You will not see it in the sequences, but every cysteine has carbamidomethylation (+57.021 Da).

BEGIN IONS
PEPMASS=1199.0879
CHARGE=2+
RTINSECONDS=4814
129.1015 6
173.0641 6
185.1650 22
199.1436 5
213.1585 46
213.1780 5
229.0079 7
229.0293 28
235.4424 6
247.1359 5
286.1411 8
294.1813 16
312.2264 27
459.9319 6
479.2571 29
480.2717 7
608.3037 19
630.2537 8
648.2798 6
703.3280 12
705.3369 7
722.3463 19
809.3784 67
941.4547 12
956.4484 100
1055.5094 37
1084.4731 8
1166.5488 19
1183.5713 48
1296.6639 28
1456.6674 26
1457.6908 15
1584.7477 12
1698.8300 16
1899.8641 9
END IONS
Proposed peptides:
1) IVVADSNNQCIQVFSNEGQFK - fairly confident
Modifications: only the fixed ones
Formula: C103H161N29O35S
Calculated monoisotopic mass: 2396.1431 Da
Error: +7.6 ppm
Backbone bonds with an ion: 13 of 20
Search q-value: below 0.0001
Organism: Homo sapiens
Precursor neutral mass: 2396.161 Da
Stretches of unproven order: I1-V2, A4-D5, S6-N8, Q9-C10, G18-Q19, F20-K21
Peak annotations:
- y1-H2O, 129.1015
- a2, 185.1650
- internal-VV, 199.1436
- b2, 213.1585
- internal-VAD, 286.1411
- y2, 294.1813
- b3, 312.2264
- y4, 479.2571
- y5, 608.3037
- y6, 722.3463
- y7, 809.3784
- y8, 956.4484
- y9, 1055.5094
- b10-NH3, 1084.4731
- y10-NH3, 1166.5488
- y10, 1183.5713
- y11, 1296.6639
- y13, 1584.7477
- y16, 1899.8641

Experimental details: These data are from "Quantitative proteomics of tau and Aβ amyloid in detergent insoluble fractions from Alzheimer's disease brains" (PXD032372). The sample analysed here came from Homo sapiens. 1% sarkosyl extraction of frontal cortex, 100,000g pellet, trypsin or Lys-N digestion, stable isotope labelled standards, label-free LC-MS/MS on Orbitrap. Sample conditions: material: frontal cortex; clinical group: Alzheimer's disease. Protease used: trypsin. Measured on Orbitrap Eclipse (HCD).